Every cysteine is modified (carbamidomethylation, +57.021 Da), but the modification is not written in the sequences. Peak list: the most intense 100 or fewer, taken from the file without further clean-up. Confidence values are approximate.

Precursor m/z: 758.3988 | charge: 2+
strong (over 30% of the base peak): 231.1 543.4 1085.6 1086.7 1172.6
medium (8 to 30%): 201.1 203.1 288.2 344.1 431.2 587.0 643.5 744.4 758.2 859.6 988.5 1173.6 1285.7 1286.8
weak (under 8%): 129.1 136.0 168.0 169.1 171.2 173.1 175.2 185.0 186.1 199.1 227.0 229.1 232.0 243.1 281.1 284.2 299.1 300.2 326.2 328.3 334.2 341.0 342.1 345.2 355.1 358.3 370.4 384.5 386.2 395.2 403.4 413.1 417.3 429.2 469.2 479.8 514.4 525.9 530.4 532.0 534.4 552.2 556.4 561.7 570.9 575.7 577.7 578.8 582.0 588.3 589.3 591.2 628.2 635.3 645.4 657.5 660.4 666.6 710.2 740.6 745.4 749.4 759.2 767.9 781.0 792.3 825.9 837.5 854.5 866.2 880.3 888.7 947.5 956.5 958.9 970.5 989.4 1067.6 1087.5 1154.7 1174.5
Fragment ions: 175.2 (y1), 288.2 (y2), 417.3 (y3), 530.4 (y4), 859.6 (y7), 988.5 (y8), 1085.6 (y9), 543.4 (y9++), 1172.6 (y10), 587.0 (y10++), 1285.7 (y11), 231.1 (b2), 344.1 (b3), 431.2 (b4), 970.5 (y8-H2O), 1067.6 (y9-H2O), 326.2 (b3-H2O), 413.1 (b4-H2O), 203.1 (a2), 643.5 (y5 or y11++), 744.4 (y6 or a7), 989.4 (y8 iso1), 1086.7 (y9 iso1), 1173.6 (y10 iso1), 1286.8 (y11 iso1)
Best match: TEISPEDTILELR
Est. probability: 99%
Chemical formula: C65H110N16O25 | Calculated mass: 1514.7828 Da | Precursor error: +0.2 ppm | Intensity explained: 66% | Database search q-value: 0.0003

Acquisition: Protease used: trypsin. Mass spectrometer: Orbitrap Fusion. Fragmentation method: HCD. Expect fragment mass errors of up to 0.5 m/z.